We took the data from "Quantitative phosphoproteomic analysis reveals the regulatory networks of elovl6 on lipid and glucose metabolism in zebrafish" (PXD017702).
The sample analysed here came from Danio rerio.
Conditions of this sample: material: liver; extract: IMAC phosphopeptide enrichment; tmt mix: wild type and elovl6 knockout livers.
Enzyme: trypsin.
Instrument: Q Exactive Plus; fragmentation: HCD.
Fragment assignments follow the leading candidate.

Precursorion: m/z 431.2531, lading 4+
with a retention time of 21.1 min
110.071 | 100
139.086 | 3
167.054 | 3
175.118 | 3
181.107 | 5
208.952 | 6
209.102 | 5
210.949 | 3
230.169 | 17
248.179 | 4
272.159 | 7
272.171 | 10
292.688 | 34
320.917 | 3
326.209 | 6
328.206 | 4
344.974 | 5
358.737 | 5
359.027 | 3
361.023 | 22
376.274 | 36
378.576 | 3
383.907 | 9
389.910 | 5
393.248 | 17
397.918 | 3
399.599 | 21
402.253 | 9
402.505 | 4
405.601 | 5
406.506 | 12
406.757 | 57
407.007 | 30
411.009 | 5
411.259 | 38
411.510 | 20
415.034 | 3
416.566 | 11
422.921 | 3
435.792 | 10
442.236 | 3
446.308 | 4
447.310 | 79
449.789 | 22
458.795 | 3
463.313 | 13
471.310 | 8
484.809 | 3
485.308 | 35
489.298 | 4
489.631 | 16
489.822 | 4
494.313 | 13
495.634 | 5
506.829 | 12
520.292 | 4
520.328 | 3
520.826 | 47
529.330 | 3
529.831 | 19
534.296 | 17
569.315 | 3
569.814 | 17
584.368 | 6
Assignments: 110.071 imm. H, 447.310 y2, 406.757 precursor-H3PO4++++, 520.826 b6-H3PO4++, 376.274 y1, 485.308 b5-H3PO4++, 292.688 y3++, 407.007 precursor-H3PO4++++ iso1, 449.789 b4-H3PO4++, 393.248 b3-H3PO4++, 534.296 b5++, 230.169 tag ion, 569.814 b6++, 584.368 y3, 358.737 b2++, 209.102 internal AH, 181.107 internal AH-CO, 328.206 y4++, 442.236 b3++
Candidate peptides:
1. (tmt)-K(tmt)ES(ph)IAAHAK(tmt) (confident, 99%)
Formula: C65[13C]12H132N16[15N]3O22P
Monoisotopic mass: 1720.9846 Da
Mass error: -0.7 ppm
Share of listed intensity explained: 60%
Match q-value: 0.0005
Organism: Danio rerio
Stretches of unproven order: K1-E2, I4-A5